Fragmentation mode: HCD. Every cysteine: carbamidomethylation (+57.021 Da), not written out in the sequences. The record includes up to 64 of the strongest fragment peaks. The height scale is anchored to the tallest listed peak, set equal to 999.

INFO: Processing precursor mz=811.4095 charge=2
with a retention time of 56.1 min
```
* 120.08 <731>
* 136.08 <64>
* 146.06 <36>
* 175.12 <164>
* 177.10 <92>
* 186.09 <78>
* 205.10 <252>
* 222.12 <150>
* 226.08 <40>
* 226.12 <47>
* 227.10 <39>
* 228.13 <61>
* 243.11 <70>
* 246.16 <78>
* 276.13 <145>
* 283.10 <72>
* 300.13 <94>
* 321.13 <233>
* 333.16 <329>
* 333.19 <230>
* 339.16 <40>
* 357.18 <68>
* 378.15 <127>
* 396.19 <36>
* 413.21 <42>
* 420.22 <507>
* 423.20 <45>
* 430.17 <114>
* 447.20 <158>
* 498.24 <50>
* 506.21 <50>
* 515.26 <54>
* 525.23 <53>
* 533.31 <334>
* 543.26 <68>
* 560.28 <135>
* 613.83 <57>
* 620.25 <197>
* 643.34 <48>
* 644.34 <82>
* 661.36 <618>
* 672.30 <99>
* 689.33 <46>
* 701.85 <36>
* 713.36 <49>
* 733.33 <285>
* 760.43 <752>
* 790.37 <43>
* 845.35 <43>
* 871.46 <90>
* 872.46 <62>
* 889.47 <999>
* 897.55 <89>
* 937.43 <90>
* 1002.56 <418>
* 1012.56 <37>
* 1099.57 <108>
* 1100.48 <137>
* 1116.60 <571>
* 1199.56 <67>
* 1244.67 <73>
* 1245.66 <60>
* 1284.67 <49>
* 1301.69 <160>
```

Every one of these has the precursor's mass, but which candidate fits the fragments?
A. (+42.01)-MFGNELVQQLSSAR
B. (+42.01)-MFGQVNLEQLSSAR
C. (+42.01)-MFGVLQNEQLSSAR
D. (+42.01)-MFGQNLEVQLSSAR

D; (+42.01)-MFGQNLEVQLSSAR.

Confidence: 0.99
Matched peaks: {"imm F": 120.08, "a1": 146.06, "y1": 175.12, "internal FG-CO": 177.10, "internal GQ": 186.09, "internal FG": 205.10, "internal NL": 228.13, "internal QN": 243.11, "y2": 246.16, "internal GQN": 300.13, "b2": 321.13, "internal FGQ": 333.16, "y3": 333.19, "internal NLE-H2O": 339.16, "internal NLE": 357.18, "b3": 378.15, "internal GQNL": 413.21, "y4": 420.22, "internal FGQN": 447.20, "b4": 506.21, "y5": 533.31, "y11-H2O++": 613.83, "b5": 620.25, "y6-NH3": 644.34, "y6": 661.36, "b6": 733.33, "y7": 760.43, "b7-NH3": 845.35, "y8-H2O": 871.46, "y8-NH3": 872.46, "y8": 889.47, "y9": 1002.56, "y10-NH3": 1099.57, "y10": 1116.60, "y11": 1244.67, "y12-NH3": 1284.67, "y12": 1301.69}